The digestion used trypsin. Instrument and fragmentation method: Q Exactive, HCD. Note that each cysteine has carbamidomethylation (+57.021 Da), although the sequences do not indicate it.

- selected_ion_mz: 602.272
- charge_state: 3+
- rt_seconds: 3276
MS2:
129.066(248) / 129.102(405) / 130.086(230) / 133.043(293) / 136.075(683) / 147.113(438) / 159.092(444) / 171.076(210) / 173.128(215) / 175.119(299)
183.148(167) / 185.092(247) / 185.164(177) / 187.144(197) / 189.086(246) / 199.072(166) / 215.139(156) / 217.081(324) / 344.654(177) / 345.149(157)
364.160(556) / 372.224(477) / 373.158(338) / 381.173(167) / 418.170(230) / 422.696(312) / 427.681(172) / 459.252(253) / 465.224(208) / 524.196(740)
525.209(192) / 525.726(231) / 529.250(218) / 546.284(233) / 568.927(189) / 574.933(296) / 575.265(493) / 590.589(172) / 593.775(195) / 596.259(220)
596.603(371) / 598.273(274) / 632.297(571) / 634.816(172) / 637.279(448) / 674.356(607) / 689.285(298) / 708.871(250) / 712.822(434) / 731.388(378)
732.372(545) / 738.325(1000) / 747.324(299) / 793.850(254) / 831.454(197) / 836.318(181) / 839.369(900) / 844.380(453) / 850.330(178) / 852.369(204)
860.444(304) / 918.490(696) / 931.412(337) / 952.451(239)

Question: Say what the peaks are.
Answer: [(147.11, "y1"), (364.16, "y3"), (524.20, "y4"), (637.28, "y5"), (738.33, "y6"), (839.37, "y7"), (952.45, "y8"), (546.28, "b4"), (129.10, "y1-H2O"), (130.09, "y1-NH3"), (529.25, "b4-NH3"), (689.29, "b5-NH3"), (344.65, "b5-H2O++"), (345.15, "b5-NH3++"), (836.32, "b6-NH3"), (418.17, "b6-H2O++"), (525.73, "b8-NH3++"), (632.30, "b10-H2O++"), (712.82, "b11-NH3++"), (596.26, "precursor-H2O+++"), (596.60, "precursor-NH3+++"), (133.04, "imm C(cam)")]

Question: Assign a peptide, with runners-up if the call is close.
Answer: QFRNCM(ox)LTTLCCGK
Estimated probability: 0.99
Other possibilities: none

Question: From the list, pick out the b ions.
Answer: b4.

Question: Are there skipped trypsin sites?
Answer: Cleavage was missed after R3, for a total of 1.